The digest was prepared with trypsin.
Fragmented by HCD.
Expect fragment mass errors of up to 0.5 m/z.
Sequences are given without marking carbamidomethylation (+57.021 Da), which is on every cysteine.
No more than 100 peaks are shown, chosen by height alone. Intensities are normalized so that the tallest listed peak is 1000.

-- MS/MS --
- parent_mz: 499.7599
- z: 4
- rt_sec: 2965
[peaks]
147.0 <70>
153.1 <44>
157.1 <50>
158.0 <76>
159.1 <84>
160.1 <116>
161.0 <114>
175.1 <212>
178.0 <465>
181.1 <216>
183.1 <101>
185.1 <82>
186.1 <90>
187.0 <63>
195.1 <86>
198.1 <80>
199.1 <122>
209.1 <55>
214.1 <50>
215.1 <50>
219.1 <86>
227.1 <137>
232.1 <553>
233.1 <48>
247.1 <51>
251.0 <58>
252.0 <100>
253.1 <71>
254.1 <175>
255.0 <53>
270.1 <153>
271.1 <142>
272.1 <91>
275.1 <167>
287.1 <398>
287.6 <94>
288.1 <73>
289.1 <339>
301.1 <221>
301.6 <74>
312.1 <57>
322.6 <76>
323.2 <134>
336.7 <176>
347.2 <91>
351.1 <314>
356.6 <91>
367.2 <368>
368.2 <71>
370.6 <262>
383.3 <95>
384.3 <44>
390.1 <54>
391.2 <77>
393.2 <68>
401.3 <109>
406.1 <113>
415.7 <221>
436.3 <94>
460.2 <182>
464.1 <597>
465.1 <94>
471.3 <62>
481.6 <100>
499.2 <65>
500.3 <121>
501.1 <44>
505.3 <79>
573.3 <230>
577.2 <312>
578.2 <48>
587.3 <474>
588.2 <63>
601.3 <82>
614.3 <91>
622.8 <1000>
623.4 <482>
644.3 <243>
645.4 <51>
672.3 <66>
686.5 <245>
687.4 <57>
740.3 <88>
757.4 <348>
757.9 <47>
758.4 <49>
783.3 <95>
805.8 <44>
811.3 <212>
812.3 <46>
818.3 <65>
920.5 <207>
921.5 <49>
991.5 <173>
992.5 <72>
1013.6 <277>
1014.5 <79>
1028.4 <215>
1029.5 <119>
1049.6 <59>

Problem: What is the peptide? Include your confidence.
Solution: CQPPPGDPRPLHALLDGR
Conf.: secure

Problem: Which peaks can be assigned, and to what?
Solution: 157.1 (y1-H2O), 158.0 (y1-NH3), 175.1 (y1), 214.1 (y2-H2O), 215.1 (y2-NH3), 232.1 (y2), 287.1 (y5 2+), 289.1 (b2), 347.2 (y3), 391.2 (y7 2+), 460.2 (y4), 573.3 (y5), 622.8 (y11 2+), 644.3 (y6), 645.4 (y6 M+1), 757.4 (y14 2+), 991.5 (y9), 992.5 (y9 M+1)

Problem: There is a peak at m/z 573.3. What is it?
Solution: The peak at m/z 573.3 comes from y5, that is, the last 5 residues (LLDGR), charge 1+.

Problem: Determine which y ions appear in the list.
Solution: y1, y2, y3, y4, y5, y6, y7, y9, y11 and y14.